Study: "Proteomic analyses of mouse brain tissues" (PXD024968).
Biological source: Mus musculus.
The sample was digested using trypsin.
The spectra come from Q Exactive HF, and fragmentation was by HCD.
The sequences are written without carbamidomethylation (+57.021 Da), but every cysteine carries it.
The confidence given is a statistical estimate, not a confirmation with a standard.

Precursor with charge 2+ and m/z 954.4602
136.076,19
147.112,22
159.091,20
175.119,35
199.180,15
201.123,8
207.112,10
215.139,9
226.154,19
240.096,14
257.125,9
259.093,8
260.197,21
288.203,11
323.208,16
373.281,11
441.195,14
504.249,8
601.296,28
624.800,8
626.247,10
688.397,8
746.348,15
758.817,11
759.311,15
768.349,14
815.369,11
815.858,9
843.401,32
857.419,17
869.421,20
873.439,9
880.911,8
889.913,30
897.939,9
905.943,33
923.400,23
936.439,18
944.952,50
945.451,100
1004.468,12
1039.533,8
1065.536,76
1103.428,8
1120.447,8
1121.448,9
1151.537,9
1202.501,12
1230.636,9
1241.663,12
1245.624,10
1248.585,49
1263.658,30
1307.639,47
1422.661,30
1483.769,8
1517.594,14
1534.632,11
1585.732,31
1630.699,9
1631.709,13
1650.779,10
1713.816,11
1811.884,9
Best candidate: PPKYDGGQPVTGYLMER, probability 0.90
Mods: none | Precursor mass error: -9.9 ppm | Share of listed intensity explained: 45% | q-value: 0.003 | Protein: Myosin-binding protein C, fast-type (Mybpc2, Q5XKE0) | Protein positions: 656-672 | Residues whose order the peaks leave open: G6-Q8, P9-V10, T11-E16
Identified fragments:
136.076,19 [imm(Y)]
147.112,22 [?]
159.091,20 [?]
175.119,35 [y1]
199.180,15 [?]
201.123,8 [int(VT)]
207.112,10 [?]
215.139,9 [?]
226.154,19 [int(PK)]
240.096,14 [?]
257.125,9 [?]
259.093,8 [?]
260.197,21 [?]
288.203,11 [?]
323.208,16 [b3]
373.281,11 [?]
441.195,14 [?]
504.249,8 [?]
601.296,28 [b5]
624.800,8 [?]
626.247,10 [?]
688.397,8 [?]
746.348,15 [?]
758.817,11 [?]
759.311,15 [?]
768.349,14 [?]
815.369,11 [?]
815.858,9 [?]
843.401,32 [b8]
857.419,17 [y15^2]
869.421,20 [y7]
873.439,9 [?]
880.911,8 [?]
889.913,30 [?]
897.939,9 [?]
905.943,33 [y16^2]
923.400,23 [?]
936.439,18 [?]
944.952,50 [?]
945.451,100 [parent-18^2]
1004.468,12 [?]
1039.533,8 [b10]
1065.536,76 [y9]
1103.428,8 [?]
1120.447,8 [?]
1121.448,9 [?]
1151.537,9 [?]
1202.501,12 [?]
1230.636,9 [?]
1241.663,12 [?]
1245.624,10 [?]
1248.585,49 [?]
1263.658,30 [?]
1307.639,47 [y12]
1422.661,30 [y13]
1483.769,8 [?]
1517.594,14 [?]
1534.632,11 [?]
1585.732,31 [y14]
1630.699,9 [?]
1631.709,13 [?]
1650.779,10 [?]
1713.816,11 [y15]
1811.884,9 [?]